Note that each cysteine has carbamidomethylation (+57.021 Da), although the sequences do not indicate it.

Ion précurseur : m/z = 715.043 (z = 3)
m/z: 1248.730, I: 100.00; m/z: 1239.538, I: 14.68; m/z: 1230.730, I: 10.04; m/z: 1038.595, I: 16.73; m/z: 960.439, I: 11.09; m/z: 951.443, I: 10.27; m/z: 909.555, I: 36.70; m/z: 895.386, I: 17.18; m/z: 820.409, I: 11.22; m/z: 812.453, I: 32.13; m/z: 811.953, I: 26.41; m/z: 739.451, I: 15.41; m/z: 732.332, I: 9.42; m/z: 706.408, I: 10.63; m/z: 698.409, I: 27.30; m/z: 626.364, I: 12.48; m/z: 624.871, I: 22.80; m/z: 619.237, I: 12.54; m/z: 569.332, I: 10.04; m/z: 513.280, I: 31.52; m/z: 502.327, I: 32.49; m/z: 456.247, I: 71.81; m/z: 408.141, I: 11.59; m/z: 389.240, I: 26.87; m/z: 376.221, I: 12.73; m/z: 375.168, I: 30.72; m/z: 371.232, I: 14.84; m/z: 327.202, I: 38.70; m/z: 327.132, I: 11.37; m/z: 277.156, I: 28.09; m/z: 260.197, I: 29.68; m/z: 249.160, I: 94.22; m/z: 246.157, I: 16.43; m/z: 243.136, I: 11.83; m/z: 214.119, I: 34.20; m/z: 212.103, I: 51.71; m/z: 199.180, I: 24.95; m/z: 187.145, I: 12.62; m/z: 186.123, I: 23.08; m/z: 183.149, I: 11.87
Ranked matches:
1. IYEDPNYPLEGLLIHTQK - 99%
Modified residues: none
Molecular formula: C99H151N23O30
Theoretical neutral mass: 2142.0997 Da
Share of listed intensity explained: 57%
Precursor neutral mass: 2142.107 Da
Order not shown by the fragments: I1-Y2, E3-D4, P5-N6, P8-L9, G11-L12, T16-K18
Peak labels:
m/z: 1248.730, I: 100.00, ann: y11; m/z: 1239.538, I: 14.68, ann: ?; m/z: 1230.730, I: 10.04, ann: y11-H2O; m/z: 1038.595, I: 16.73, ann: y9; m/z: 960.439, I: 11.09, ann: ?; m/z: 951.443, I: 10.27, ann: ?; m/z: 909.555, I: 36.70, ann: y8; m/z: 895.386, I: 17.18, ann: b7; m/z: 820.409, I: 11.22, ann: ?; m/z: 812.453, I: 32.13, ann: y14^2+ iso1; m/z: 811.953, I: 26.41, ann: y14^2+; m/z: 739.451, I: 15.41, ann: y6; m/z: 732.332, I: 9.42, ann: ?; m/z: 706.408, I: 10.63, ann: y12^2+; m/z: 698.409, I: 27.30, ann: ?; m/z: 626.364, I: 12.48, ann: y5; m/z: 624.871, I: 22.80, ann: y11^2+; m/z: 619.237, I: 12.54, ann: ?; m/z: 569.332, I: 10.04, ann: ?; m/z: 513.280, I: 31.52, ann: y4; m/z: 502.327, I: 32.49, ann: ?; m/z: 456.247, I: 71.81, ann: ?; m/z: 408.141, I: 11.59, ann: YED internal; m/z: 389.240, I: 26.87, ann: ?; m/z: 376.221, I: 12.73, ann: y3; m/z: 375.168, I: 30.72, ann: PNY internal; m/z: 371.232, I: 14.84, ann: ?; m/z: 327.202, I: 38.70, ann: ?; m/z: 327.132, I: 11.37, ann: DPN internal; m/z: 277.156, I: 28.09, ann: b2; m/z: 260.197, I: 29.68, ann: ?; m/z: 249.160, I: 94.22, ann: a2; m/z: 246.157, I: 16.43, ann: ?; m/z: 243.136, I: 11.83, ann: LE internal; m/z: 214.119, I: 34.20, ann: ?; m/z: 212.103, I: 51.71, ann: PN internal; m/z: 199.180, I: 24.95, ann: ?; m/z: 187.145, I: 12.62, ann: ?; m/z: 186.123, I: 23.08, ann: ?; m/z: 183.149, I: 11.87, ann: ?

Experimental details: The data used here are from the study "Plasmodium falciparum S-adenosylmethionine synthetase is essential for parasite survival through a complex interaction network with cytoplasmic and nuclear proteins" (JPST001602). Sample details: organism: Plasmodium falciparum; strain: NF54; extract: streptavidin pull-down of biotinylated proteins; method: nanoLC-MS/MS Orbitrap Exploris 480 DDA positive mode. The proteins had been digested by trypsin. Acquired with HCD fragmentation.